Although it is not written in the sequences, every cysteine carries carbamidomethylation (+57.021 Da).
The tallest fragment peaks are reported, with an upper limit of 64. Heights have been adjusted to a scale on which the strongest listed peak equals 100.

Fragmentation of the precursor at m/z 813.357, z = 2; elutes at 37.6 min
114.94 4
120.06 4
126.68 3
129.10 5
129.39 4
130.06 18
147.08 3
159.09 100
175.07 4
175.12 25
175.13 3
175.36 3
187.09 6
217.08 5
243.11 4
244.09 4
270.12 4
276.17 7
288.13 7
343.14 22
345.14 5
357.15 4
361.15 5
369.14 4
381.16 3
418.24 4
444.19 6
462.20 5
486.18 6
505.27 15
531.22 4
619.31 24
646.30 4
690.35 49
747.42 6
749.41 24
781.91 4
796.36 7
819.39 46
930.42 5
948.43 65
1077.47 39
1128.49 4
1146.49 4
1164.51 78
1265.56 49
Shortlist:
- SSWTSEEEANSAATR (0.99)
PTMs: none
Chemical formula: C65H100N20O29
Theoretical neutral mass: 1624.6965 Da
Matched intensity: 82%
Organism: Mus musculus
Observed mass: 1624.699 Da
What each peak is: imm W at 159.09 | y11+ at 1164.51 | y9+ at 948.43 | y7+ at 690.35 | y12+ at 1265.56 | y8+ at 819.39 | y10+ at 1077.47 | y1+ at 175.12 | y6+ at 619.31 | b3-H2O+ at 343.14 | y5+ at 505.27 | int WT at 288.13 | y2+ at 276.17 | b4-H2O+ at 444.19 | b3+ at 361.15 | y9-H2O+ at 930.42 | int SE at 217.08 | b4+ at 462.20 | b5-H2O+ at 531.22 | y4+ at 418.24 | b2+ at 175.07 | int WT-H2O at 270.12 | y11-H2O+ at 1146.49 | a2+ at 147.08

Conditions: Origin (species): Mus musculus. Recorded for this sample: material: whole brain; genotype: microglia-specific Grb2 knockout (Cx3cr1-Cre Grb2 fl/fl); health: hydrocephalus. Protein cleavage by trypsin. The fragmentation method was HCD, and the measurements were made on Q Exactive Plus.